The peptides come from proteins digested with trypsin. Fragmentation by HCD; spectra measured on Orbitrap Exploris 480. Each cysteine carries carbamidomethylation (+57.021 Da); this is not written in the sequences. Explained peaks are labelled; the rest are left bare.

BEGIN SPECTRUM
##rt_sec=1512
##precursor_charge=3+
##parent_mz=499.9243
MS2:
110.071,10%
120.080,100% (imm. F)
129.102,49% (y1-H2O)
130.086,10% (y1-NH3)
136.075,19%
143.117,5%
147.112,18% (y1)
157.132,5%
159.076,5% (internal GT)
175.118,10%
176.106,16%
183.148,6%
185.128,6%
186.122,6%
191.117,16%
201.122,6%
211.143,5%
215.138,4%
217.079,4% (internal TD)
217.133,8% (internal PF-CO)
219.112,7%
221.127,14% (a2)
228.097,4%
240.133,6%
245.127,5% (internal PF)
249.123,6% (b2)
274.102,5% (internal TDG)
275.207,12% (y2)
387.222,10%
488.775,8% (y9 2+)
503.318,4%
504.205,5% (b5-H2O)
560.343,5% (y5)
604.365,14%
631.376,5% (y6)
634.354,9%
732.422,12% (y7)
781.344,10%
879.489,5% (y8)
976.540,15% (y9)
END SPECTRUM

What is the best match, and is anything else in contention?
FTDGTPFTADAVKK
Assignment confidence: high